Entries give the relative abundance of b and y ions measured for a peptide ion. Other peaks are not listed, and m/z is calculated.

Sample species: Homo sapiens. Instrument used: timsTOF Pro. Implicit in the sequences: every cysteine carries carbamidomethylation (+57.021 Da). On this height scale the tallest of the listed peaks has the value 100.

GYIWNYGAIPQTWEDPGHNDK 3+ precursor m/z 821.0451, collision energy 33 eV
1. 262.140 [33%] y2
2. 334.162 [33%] y6²⁺
3. 334.176 [43%] b3
4. 376.183 [50%] y3
5. 520.255 [73%] b4
6. 549.236 [46%] y9²⁺
7. 599.760 [49%] y10²⁺
8. 634.298 [24%] b5
9. 663.789 [17%] y11²⁺
10. 667.316 [100%] y6
11. 712.315 [77%] y12²⁺
12. 768.857 [29%] y13²⁺
13. 782.343 [22%] y7
14. 797.362 [27%] b6
15. 804.376 [45%] y14²⁺
16. 832.887 [60%] y15²⁺
17. 854.383 [34%] b7
18. 911.385 [39%] y8
19. 914.418 [65%] y16²⁺
20. 925.420 [20%] b8
21. 971.440 [30%] y17²⁺
22. 1038.504 [20%] b9
23. 1043.476 [36%] b18²⁺
24. 1064.480 [74%] y18²⁺
25. 1097.465 [39%] y9
26. 1121.022 [36%] y19²⁺
27. 1198.512 [12%] y10
28. 1423.624 [41%] y12

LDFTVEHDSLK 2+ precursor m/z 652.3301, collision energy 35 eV
1. 376.187 [80%] b3
2. 462.256 [60%] y4
3. 477.234 [82%] b4
4. 599.315 [100%] y5
5. 728.357 [82%] y6
6. 827.426 [94%] y7
7. 928.473 [88%] y8
8. 1190.569 [45%] y10

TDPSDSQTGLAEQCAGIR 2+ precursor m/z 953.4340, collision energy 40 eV
1. 345.224 [75%] y3
2. 401.167 [88%] b4
3. 516.194 [45%] b5
4. 576.292 [92%] y5
5. 603.226 [57%] b6
6. 704.351 [10%] y6
7. 731.284 [37%] b7
8. 832.332 [39%] b8
9. 833.393 [68%] y7
10. 904.431 [100%] y8
11. 1002.437 [56%] b10
12. 1074.536 [65%] y10
13. 1175.584 [71%] y11
14. 1303.642 [43%] y12

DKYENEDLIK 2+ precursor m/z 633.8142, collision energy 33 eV
1. 244.129 [100%] b2
2. 373.281 [61%] y3
3. 407.193 [45%] b3
4. 488.308 [45%] y4
5. 536.235 [73%] b4
6. 617.350 [49%] y5
7. 650.278 [80%] b5
8. 731.393 [24%] y6
9. 779.321 [40%] b6
10. 860.436 [55%] y7
11. 894.348 [50%] b7
12. 1023.499 [42%] y8
13. 1120.516 [20%] b9

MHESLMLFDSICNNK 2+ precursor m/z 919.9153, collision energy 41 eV
1. 375.199 [76%] y3
2. 398.149 [46%] b3
3. 485.181 [36%] b4
4. 535.229 [31%] y4
5. 598.265 [50%] b5
6. 729.306 [41%] b6
7. 735.345 [64%] y6
8. 842.390 [100%] b7
9. 997.441 [27%] y8
10. 1110.525 [33%] y9
11. 1241.565 [13%] y10
12. 1570.724 [22%] y13

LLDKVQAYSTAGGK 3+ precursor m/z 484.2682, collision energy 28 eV
1. 204.134 [100%] y2
2. 227.175 [81%] b2
3. 261.156 [9%] y3
4. 342.202 [94%] b3
5. 624.335 [95%] b12²⁺
6. 652.846 [70%] b13²⁺
7. 697.424 [98%] b6
8. 754.373 [67%] y8

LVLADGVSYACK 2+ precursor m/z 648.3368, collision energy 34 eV
1. 378.181 [37%] y3
2. 628.276 [79%] y5
3. 784.366 [39%] y7
4. 899.393 [10%] y8
5. 970.430 [100%] y9
6. 1083.514 [9%] y10

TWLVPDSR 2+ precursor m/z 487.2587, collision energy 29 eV
1. 262.151 [41%] y2
2. 288.134 [31%] b2
3. 377.178 [62%] y3
4. 401.218 [41%] b3
5. 474.231 [55%] y4
6. 500.287 [31%] b4
7. 573.299 [82%] y5
8. 686.383 [100%] y6

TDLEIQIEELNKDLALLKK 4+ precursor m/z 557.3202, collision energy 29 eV
1. 330.166 [78%] b3
2. 388.292 [40%] y3
3. 459.209 [25%] b4
4. 501.376 [42%] y4
5. 572.293 [36%] b5
6. 572.413 [43%] y5
7. 578.377 [48%] y10²⁺
8. 642.898 [46%] y11²⁺
9. 685.497 [27%] y6
10. 707.419 [28%] y12²⁺
11. 763.961 [100%] y13²⁺
12. 771.388 [61%] b13²⁺
13. 800.524 [23%] y7
14. 942.478 [25%] b8
15. 949.054 [49%] y16²⁺
16. 1042.662 [39%] y9